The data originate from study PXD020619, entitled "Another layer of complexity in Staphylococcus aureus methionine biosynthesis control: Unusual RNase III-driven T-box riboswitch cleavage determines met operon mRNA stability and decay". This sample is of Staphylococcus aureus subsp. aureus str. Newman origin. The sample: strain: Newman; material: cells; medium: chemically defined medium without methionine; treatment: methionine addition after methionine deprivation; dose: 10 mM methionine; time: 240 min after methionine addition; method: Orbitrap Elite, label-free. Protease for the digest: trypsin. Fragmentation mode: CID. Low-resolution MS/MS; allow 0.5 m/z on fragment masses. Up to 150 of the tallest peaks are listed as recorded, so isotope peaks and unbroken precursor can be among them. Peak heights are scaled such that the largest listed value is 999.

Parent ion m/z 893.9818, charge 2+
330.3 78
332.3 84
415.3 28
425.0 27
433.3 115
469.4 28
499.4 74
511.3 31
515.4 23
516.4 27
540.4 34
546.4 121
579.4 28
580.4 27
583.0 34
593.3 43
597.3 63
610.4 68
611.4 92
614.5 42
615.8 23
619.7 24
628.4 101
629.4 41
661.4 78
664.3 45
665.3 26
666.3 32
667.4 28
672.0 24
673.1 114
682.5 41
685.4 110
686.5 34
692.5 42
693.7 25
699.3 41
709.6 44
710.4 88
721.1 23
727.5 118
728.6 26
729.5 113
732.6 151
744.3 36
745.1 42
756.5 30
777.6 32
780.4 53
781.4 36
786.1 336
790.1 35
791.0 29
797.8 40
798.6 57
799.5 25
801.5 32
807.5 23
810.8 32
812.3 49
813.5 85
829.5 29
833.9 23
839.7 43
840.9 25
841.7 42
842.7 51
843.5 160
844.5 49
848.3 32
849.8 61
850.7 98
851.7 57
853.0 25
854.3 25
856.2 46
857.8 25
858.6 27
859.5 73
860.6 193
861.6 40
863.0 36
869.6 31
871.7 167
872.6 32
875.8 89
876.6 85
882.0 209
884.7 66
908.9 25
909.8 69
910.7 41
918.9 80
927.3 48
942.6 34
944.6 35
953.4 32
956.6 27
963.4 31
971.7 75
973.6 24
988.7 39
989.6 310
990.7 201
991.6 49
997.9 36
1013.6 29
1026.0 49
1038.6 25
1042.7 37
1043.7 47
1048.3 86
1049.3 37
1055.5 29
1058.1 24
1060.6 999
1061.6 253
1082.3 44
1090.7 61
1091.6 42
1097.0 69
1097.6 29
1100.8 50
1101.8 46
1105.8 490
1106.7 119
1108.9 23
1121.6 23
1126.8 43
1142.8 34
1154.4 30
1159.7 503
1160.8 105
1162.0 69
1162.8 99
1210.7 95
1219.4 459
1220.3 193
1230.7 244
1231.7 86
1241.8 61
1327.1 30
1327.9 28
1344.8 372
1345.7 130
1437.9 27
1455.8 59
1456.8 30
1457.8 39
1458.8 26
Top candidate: TDLINAVAEQADLTK(cam)K (fair, 70%); else TDLINAVAEQADLTKK(cam) (speculative, 5%)
The peaks do not settle the modification site.
Neutral mass: 1785.949 Da
Fragment matches (first sequence): b3 at 330.3, y2 at 332.3, y3 at 433.3, b5-NH3 at 540.4, y4 at 546.4, b6-H2O at 610.4, b6-NH3 at 611.4, b6 at 628.4, b6+i at 629.4, y5 at 661.4, y12(2+) at 673.1, b7-NH3 at 710.4, b7 at 727.5, b7+i at 728.6, y13(2+) at 729.5, y6 at 732.6, y14(2+) at 786.1, b8 at 798.6, b8+i at 799.5, y7-NH3 or y15(2+) at 843.5, y7 at 860.6, y7+i at 861.6, y8 at 989.6, y8+i at 990.7, b10-NH3 at 1038.6, b10 at 1055.5, y9 at 1060.6, y9+i at 1061.6, y10 at 1159.7, y10+i at 1160.8, y11 at 1230.7, y11+i at 1231.7, b12 at 1241.8, y12 at 1344.8, y12+i at 1345.7, b14-H2O at 1437.9, b14 at 1455.8, b14+i at 1456.8, y13 at 1457.8, y13+i at 1458.8